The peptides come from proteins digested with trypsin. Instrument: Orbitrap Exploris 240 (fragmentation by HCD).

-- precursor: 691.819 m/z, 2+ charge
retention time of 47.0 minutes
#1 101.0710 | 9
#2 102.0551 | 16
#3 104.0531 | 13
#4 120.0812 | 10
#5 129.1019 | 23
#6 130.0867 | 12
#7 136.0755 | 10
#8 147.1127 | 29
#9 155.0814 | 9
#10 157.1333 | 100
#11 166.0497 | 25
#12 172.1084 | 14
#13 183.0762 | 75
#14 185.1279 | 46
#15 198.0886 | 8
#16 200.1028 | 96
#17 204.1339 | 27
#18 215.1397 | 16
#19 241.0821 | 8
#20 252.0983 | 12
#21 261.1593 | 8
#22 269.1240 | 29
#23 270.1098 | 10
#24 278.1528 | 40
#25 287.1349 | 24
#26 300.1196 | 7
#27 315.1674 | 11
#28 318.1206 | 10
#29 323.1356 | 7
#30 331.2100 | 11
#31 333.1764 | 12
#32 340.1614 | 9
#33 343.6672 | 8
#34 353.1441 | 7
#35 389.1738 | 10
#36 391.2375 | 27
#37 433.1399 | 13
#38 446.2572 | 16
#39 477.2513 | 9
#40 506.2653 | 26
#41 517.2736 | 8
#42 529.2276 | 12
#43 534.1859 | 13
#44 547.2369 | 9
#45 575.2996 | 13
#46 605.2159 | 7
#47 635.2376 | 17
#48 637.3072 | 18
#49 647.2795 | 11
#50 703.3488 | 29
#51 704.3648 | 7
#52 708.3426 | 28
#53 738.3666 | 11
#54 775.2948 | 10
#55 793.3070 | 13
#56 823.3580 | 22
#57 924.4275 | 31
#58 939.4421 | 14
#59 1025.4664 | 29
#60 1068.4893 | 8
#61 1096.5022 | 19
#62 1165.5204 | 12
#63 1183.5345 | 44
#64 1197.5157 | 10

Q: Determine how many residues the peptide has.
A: Peptide length = 13 residues.

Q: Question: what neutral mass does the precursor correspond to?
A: 1381.623 Da, where the mass equals 2 times (m/z − 1.00728).

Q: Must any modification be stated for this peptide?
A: No, none.

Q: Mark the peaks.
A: 101.0710 (immonium Q), 104.0531 (immonium M), 129.1019 (y1-H2O), 130.0867 (y1-NH3), 147.1127 (y1), 172.1084 (a2), 183.0762 (b2-NH3), 200.1028 (b2), 269.1240 (b3-H2O), 270.1098 (b3-NH3), 278.1528 (y2), 287.1349 (b3), 340.1614 (b4-H2O), 391.2375 (y3), 433.1399 (int DAMD), 506.2653 (y4), 637.3072 (y5), 708.3426 (y6), 1025.4664 (y9), 1096.5022 (y10), 1165.5204 (y11-H2O), 1183.5345 (y11)

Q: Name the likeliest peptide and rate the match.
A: AQSATTDAMDIMK 99%